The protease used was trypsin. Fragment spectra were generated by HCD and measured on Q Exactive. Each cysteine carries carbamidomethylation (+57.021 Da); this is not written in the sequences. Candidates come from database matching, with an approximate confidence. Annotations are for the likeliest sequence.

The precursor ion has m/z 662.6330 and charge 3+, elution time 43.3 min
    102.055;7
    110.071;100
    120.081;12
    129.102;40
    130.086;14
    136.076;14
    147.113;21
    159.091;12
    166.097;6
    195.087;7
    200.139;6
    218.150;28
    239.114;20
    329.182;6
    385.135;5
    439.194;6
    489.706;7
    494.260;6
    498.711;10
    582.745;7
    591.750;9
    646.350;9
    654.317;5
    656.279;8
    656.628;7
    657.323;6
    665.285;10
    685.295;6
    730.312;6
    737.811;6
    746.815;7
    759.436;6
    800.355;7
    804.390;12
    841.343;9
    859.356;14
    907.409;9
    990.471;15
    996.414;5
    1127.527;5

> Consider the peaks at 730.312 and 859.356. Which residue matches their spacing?
The residue matching the gap of 129.044 is glutamate (E), residue mass 129.043.

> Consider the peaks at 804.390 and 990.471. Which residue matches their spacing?
The two peaks differ by 186.081; this matches tryptophan (W), residue mass 186.079.

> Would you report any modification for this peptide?
No, none to report.

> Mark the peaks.
- y1 +K, 147.113
- y2 +A, 218.150
- y4 +FE, 494.260
- y5 +Y, 657.323
- y6 +F, 804.390
- y7 +W, 990.471
- y8 +H, 1127.527
- b2 +HT, 239.114
- b4 +AE, 439.194
- b6 +YQ, 730.312
- b7 +E, 859.356
- b8 +H, 996.414
- b8++, 498.711
- b9++ +W, 591.750
- b10++ +F, 665.285
- b11++ +Y, 746.815
- y1-H2O, 129.102
- y1-NH3, 130.086
- y2-H2O, 200.139
- y3-H2O, 329.182
- b7-H2O, 841.343
- b8-H2O++, 489.706
- b9-H2O++, 582.745
- b10-H2O++, 656.279
- b11-H2O++, 737.811
- prec-H2O+++, 656.628
- imm E, 102.055
- imm H, 110.071
- imm F, 120.081
- imm Y, 136.076
- imm W, 159.091

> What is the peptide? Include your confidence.
HTAEYQEHWFYFEAK, 0.99